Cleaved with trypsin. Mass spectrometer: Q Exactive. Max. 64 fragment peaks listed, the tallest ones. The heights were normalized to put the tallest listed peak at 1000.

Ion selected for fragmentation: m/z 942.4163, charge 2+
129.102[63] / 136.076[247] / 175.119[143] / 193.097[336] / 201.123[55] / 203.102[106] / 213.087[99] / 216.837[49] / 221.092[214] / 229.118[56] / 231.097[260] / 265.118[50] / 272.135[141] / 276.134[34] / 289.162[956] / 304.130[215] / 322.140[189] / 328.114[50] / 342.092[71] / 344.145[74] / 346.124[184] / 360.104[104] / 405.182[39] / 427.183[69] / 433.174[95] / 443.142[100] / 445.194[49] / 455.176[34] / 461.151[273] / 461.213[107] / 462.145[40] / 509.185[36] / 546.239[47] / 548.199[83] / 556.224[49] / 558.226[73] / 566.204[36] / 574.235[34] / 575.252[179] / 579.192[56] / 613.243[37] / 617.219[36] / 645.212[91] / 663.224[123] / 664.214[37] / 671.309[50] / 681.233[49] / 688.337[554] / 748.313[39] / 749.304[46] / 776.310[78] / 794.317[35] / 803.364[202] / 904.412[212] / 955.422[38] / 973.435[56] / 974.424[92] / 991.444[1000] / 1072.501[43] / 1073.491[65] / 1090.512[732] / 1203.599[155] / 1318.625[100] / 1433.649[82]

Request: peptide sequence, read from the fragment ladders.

At charge 2+, a precursor m/z of 942.4163 gives a neutral mass of 1882.818 Da.

The y-ion series, read from the C-terminus, with a start of 19.018 (water plus a proton):
y1 175.119: +156.101 = R
y2 289.162: +114.043 = N
y4 461.213: +172.051 = a gap (could be D + G, in either order)
y5 575.252: +114.039 = N
y6 688.337: +113.085 = L/I
y7 803.364: +115.027 = D
y8 904.412: +101.048 = T
y9 991.444: +87.032 = S
y10 1090.512: +99.068 = V
y11 1203.599: +113.087 = L/I
y12 1318.625: +115.026 = D
y13 1433.649: +115.024 = D
From the last y ion to the whole peptide (MH+): 450.18 = a gap (residues unknown)

b ladder, starting at 1.007 for a proton, read from the N-terminus:
b2 221.092: +220.085 = a gap (could be G + Y, in either order)
b3 322.140: +101.048 = T
b5 566.204: +244.064 = a gap (could be D + E, in either order)
b6 681.233: +115.029 = D
b7 794.317: +113.084 = L/I

Joining the ladders at b 322.140 and y 1433.649: 129.04 = E

The steps fix <220.085>TEDDLVSTDLN<172.051>NR, where a mass stands for residues that they leave open. Leu and Ile weigh the same, so both are written L.

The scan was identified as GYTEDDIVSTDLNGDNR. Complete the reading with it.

220.085 = GY (calculated 220.085)
172.051 = GD (calculated 172.048)
Total: 1882.818 Da calculated, 1882.818 Da from the precursor.

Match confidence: 0.99
What each peak is: 136.076 immonium Y | 175.119 y1 | 193.097 a2 | 201.123 int. DI-CO | 203.102 int. TE-CO | 213.087 int. TE-H2O | 221.092 b2 | 229.118 int. DI | 231.097 int. TE | 265.118 int. YT | 272.135 y2-NH3 | 289.162 y2 | 304.130 b3-H2O | 322.140 b3 | 328.114 int. TED-H2O | 342.092 int. EDD-H2O | 344.145 int. DDI | 346.124 int. TED | 360.104 int. EDD | 433.174 b4-H2O | 461.151 int. TEDD | 461.213 y4 | 509.185 int. YTED | 548.199 b5-H2O | 558.226 y5-NH3 | 566.204 b5 | 575.252 y5 | 663.224 b6-H2O | 671.309 y6-NH3 | 681.233 b6 | 688.337 y6 | 776.310 b7-H2O | 794.317 b7 | 803.364 y7 | 904.412 y8 | 973.435 y9-H2O | 974.424 y9-NH3 | 991.444 y9 | 1072.501 y10-H2O | 1073.491 y10-NH3 | 1090.512 y10 | 1203.599 y11 | 1318.625 y12 | 1433.649 y13